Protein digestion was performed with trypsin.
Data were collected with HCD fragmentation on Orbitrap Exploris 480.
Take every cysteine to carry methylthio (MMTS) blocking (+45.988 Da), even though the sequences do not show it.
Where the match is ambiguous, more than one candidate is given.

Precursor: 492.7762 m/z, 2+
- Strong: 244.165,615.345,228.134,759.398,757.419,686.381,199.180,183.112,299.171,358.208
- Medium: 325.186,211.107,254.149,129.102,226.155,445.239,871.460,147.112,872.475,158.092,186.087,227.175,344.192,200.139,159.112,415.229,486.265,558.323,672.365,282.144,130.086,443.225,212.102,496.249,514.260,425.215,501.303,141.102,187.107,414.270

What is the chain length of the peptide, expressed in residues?
A total of 11 residues.

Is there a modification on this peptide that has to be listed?
None to report.

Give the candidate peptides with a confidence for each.
LNAAGGSGLPK
Reliability: 0.99

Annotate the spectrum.
y1-H2O+ 129.102
y1-NH3+ 130.086
y1+ 147.112
int NA-CO 158.092
int NA 186.087
a2+ 200.139
b2-NH3+ 211.107
y2-H2O+ 226.155
b2+ 228.134
y2+ 244.165
b3-NH3+ 282.144
b3+ 299.171
y4+ 414.270
y5+ 501.303
y6+ 558.323
y7+ 615.345
y8+ 686.381
y9+ 757.419
y10+ 871.460

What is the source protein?
RAVE complex protein Rav1 C-terminal domain-containing protein (Mp_1g21310, A0AAF6ASL9), residues 2151 to 2161; number of other genes with the same peptide: 1.

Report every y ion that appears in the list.
y1, y2, y4, y5, y6, y7, y8, y9 and y10.

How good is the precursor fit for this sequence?
By calculation the m/z is 492.7773, which means an error of -2.2 ppm.

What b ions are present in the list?
b2 and b3.